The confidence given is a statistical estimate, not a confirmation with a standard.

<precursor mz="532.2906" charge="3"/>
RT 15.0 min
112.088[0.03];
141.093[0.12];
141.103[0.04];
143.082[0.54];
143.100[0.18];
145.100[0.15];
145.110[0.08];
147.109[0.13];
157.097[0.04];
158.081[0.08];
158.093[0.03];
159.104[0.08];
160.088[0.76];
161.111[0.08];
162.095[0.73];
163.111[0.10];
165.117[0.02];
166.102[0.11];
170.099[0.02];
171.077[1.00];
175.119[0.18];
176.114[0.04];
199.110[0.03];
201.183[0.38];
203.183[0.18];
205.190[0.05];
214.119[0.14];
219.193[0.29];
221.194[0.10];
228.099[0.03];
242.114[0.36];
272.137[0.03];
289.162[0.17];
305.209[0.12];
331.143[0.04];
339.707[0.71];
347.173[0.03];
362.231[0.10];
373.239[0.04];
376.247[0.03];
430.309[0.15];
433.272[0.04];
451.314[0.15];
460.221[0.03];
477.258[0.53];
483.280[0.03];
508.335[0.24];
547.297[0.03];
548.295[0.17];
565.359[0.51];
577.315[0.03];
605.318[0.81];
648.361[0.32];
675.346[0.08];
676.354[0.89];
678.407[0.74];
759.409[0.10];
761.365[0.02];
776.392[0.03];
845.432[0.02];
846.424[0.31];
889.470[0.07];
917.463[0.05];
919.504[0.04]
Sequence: (+304.21)-GDAGAP(+15.99)GAP(+15.99)GGK(+304.21)
Confidence: fair, 75%
Measured neutral mass: 1593.850 Da
Peaks accounted for:
internal P(+15.99)G 171.077
b5 676.354
b4 605.318
y4 678.407
y4²⁺ 339.707
internal P(+15.99)G-CO 143.082
b2 477.258
y3 565.359
internal GAP(+15.99) 242.114
a5 648.361
b7 846.424
y2 508.335
b3 548.295
y1 451.314
whole tag 305.209
b1 362.231
a8 889.470
b8 917.463
y7 919.504
internal P(+15.99)GG 228.099

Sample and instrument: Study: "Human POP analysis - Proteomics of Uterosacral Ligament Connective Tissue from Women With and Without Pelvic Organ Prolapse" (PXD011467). The sample under study is from Homo sapiens. Proteins were cut into peptides with trypsin. MS used: Q Exactive.